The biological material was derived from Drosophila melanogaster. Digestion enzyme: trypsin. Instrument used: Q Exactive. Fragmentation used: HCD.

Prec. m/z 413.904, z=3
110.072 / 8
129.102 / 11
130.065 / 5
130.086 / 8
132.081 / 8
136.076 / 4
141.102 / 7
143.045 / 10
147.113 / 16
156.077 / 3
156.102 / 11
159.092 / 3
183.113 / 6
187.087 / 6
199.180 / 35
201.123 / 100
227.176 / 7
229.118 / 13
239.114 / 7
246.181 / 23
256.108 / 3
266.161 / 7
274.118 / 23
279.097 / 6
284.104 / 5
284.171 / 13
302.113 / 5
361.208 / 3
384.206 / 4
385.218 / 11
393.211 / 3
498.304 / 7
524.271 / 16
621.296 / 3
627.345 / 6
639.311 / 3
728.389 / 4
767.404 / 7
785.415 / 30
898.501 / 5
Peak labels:
y1 +K 147.113
y2 +H 284.171
y3 +T 385.218
y4 +I 498.304
y5 +E 627.345
y6 +T 728.389
y7 +G 785.415
y7++ 393.211
y8 +L 898.501
b2 +DI 229.118
y1-H2O 129.102
y1-NH3 130.086
y2-H2O 266.161
y7-H2O 767.404
y7-H2O++ 384.206
a2 201.123
internal IL-CO 199.180
internal IL 227.176
internal TH 239.114
Imm-H 110.072
Peptide matches:
  DILLGTEITHK	99%
PTMs: none; Monoisotopic mass: 1238.6871 Da; Backbone bonds with an ion: 9 of 10; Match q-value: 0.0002; Protein: Protein piwi (piwi, Q9VKM1); Protein's organism: Drosophila melanogaster; Neutral mass: 1238.690 Da; Order taken from the database: D1-I2